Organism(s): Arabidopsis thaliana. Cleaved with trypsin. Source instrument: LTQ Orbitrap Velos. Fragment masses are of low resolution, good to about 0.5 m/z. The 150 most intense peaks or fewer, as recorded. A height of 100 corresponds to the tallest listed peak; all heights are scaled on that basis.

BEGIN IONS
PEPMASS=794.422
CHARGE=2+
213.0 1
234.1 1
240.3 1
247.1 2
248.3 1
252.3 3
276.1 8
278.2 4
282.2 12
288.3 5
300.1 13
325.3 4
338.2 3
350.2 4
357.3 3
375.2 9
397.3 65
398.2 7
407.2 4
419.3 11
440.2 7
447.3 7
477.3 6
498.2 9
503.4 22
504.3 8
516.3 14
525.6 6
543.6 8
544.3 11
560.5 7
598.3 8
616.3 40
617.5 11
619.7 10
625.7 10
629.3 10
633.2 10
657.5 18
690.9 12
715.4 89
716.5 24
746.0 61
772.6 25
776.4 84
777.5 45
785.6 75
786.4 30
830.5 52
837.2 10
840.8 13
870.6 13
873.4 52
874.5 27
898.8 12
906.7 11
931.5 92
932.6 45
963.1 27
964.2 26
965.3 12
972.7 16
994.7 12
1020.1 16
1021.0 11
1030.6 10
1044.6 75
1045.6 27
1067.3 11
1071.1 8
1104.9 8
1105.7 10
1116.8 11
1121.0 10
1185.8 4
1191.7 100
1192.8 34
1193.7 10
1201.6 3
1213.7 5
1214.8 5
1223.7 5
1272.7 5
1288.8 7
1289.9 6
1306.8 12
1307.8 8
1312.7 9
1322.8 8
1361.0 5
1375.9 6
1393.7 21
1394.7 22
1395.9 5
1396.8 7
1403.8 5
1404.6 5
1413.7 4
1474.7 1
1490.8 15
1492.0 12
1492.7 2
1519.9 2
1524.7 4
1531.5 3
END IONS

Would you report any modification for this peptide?
No, none.

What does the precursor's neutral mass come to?
The expression (m/z − 1.00728) × 2 evaluates to 1586.829 Da.

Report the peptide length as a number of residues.
14 amino acid residues.

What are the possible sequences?
PPSDFLTDVLQVTR (99%)

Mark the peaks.
276.1 is y2 | 282.2 is b3 | 357.3 is y3-H2O | 375.2 is y3 | 397.3 is b4 | 398.2 is b4 isotope | 503.4 is y4 | 504.3 is y4 isotope | 516.3 is a5 | 544.3 is b5 | 598.3 is y5-H2O | 616.3 is y5 | 617.5 is y5 isotope | 629.3 is a6 | 715.4 is y6 | 716.5 is y6 isotope | 746.0 is y13 2+ | 785.6 is precursor-H2O 2+ | 830.5 is y7 | 873.4 is b8 | 874.5 is b8 isotope | 931.5 is y8 | 932.6 is y8 isotope | 1044.6 is y9 | 1045.6 is y9 isotope | 1191.7 is y10 | 1192.8 is y10 isotope | 1213.7 is b11 | 1214.8 is b11 isotope | 1288.8 is y11-H2O | 1289.9 is y11-H2O isotope | 1306.8 is y11 | 1307.8 is y11 isotope | 1312.7 is b12 | 1393.7 is y12 | 1394.7 is y12 isotope | 1396.8 is b13-NH3 | 1413.7 is b13 | 1490.8 is y13 | 1492.0 is y13 isotope

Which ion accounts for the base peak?
m/z 1191.7 is labelled y10, which refers to the last 10 residues (FLTDVLQVTR), charge 1+.